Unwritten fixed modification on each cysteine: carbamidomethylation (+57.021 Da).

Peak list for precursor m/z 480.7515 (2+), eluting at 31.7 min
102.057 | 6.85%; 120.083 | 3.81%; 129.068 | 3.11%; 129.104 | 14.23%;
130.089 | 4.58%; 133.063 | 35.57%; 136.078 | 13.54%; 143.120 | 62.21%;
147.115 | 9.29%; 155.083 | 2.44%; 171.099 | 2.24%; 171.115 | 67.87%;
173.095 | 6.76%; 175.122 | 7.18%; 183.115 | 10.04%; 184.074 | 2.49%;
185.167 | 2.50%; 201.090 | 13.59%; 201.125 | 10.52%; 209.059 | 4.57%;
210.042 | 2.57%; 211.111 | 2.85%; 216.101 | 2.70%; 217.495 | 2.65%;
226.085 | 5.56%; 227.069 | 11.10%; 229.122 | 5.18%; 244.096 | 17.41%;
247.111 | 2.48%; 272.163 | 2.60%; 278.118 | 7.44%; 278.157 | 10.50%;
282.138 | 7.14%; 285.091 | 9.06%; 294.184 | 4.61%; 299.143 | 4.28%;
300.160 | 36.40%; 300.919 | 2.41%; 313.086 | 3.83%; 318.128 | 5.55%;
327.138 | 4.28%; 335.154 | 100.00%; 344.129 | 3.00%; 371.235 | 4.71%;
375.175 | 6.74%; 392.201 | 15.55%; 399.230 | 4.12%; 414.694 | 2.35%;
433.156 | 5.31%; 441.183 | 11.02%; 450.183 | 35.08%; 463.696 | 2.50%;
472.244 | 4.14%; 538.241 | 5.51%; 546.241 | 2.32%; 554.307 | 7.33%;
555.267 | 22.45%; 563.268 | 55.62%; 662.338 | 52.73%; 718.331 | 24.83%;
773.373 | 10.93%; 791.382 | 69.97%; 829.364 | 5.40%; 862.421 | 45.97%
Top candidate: KYDPYFK, tentative, 60%
Precursor neutral mass: 959.488 Da
Annotation:
136.078 Y immonium
147.115 y_1
554.307 y_4
294.184 y_2
130.089 y_1-17
120.083 F immonium

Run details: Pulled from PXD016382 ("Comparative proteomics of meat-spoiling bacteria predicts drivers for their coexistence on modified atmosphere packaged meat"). Recorded for this sample: material: bacterial cells; medium: meat simulation medium; time: exponential growth phase. Proteolysis was carried out with trypsin. Tandem mass spectra were obtained on Q Exactive HF-X by means of HCD fragmentation.